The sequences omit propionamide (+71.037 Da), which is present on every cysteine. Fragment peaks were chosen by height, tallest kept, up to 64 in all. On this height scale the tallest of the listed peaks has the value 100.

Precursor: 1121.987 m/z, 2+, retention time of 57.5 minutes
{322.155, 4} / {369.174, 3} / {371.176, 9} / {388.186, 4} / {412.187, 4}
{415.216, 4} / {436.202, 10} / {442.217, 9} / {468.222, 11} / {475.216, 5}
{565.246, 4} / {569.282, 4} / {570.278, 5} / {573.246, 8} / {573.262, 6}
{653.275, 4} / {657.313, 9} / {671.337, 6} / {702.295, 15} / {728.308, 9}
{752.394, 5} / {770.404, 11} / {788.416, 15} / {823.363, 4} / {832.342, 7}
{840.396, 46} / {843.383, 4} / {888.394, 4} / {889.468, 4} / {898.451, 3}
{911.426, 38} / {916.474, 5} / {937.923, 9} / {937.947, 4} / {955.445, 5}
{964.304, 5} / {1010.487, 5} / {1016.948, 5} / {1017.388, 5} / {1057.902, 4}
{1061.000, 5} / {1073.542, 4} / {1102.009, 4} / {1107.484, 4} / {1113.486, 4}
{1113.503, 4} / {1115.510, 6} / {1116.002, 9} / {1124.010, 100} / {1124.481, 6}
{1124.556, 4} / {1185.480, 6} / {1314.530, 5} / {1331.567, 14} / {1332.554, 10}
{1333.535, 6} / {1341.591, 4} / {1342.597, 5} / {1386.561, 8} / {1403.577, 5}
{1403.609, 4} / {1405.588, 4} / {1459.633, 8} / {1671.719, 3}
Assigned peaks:
371.176,b3
442.217,b4
468.222,y3
569.282,y4
573.246,b5
702.295,b6
823.363,y7-NH3
840.396,y7
911.426,y8
1010.487,y9
1017.388,b9
1113.486,precursor-NH3^2+
1314.530,b12-H2O
1332.554,b12
1341.591,y12
1342.597,y12 13C
1403.577,b13
Potential peptides:
* CPVAMEEADDTVAPSSTFCK 0.99
Theoretical neutral mass: 2241.9592 Da
Matched intensity: 34%
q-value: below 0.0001
From protein: Beta-arrestin-1 (ARRB1, P49407)
Protein's organism: Homo sapiens
Measured neutral mass: 2241.959 Da

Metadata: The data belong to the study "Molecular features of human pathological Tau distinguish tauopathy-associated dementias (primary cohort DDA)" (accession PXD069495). The sample is from Homo sapiens. Pathological Tau was isolated from post-mortem brains of people with different tauopathies (Alzheimer disease, familial AD, chronic traumatic encephalopathy, corticobasal degeneration, Pick's disease, progressive supranuclear palsy, dementia with Lewy bodies) and healthy controls to map disease-specific post-translational modifications. This subset holds data-dependent acquisition runs of sarkosyl-insoluble Tau fractions from Alzheimer disease and chronic traumatic encephalopathy cases. The sample: material: cerebral cortex; clinical group: chronic traumatic encephalopathy; extract: sarkosyl-insoluble fraction. Proteolysis was carried out with trypsin. Instrument used: timsTOF Pro.